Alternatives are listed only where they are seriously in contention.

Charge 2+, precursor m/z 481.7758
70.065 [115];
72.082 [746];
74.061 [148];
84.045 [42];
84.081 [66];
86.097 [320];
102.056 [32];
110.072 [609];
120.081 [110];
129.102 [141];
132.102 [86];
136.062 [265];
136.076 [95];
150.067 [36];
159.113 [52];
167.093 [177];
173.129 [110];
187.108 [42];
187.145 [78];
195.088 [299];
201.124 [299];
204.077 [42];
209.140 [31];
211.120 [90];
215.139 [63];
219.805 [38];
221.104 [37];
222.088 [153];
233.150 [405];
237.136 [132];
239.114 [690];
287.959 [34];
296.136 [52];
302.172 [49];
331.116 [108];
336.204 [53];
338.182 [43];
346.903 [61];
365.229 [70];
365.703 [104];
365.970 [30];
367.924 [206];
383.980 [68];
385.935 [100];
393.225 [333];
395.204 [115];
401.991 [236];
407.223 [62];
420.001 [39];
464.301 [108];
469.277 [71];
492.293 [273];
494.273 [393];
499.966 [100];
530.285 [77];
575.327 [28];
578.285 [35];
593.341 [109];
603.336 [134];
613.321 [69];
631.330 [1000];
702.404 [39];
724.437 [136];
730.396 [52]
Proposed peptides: {"THGVVHVTI": "firm, 99%"}
Modifications: none
Formula: C43H71N13O12
Precursor mass error: +2.6 ppm
Backbone bonds with an ion: 7 of 8
Protein: Protein NDRG3 (NDRG3, Q9UGV2)
Protein positions: 38-46
Protein's organism: Homo sapiens
Order not shown by the fragments: T1-H2
Marked peaks: 72.082 = imm. V | 74.061 = a1 | 86.097 = imm. L/I | 110.072 = imm. H | 132.102 = y1 | 167.093 = HG-CO internal | 173.129 = VT-CO internal | 195.088 = HG internal | 201.124 = VT internal | 209.140 = VH-CO internal | 211.120 = a2 | 215.139 = y2-H2O | 221.104 = b2-H2O | 233.150 = y2 | 237.136 = VH internal | 239.114 = b2 | 296.136 = b3 | 336.204 = VVH internal | 338.182 = HVT internal | 365.703 = b7++ | 393.225 = HGVV internal | 395.204 = b4 | 407.223 = b8-H2O++ | 469.277 = y4 | 494.273 = b5 | 603.336 = a6 | 613.321 = b6-H2O | 631.330 = b6 | 702.404 = a7 | 724.437 = y7 | 730.396 = b7

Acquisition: Sampled organism(s): Homo sapiens. Sample conditions: extract: MHC class I immunoprecipitated peptides. No digest: the peptides were measured without adding a protease. Measurements were performed with orbitrap as the instrument.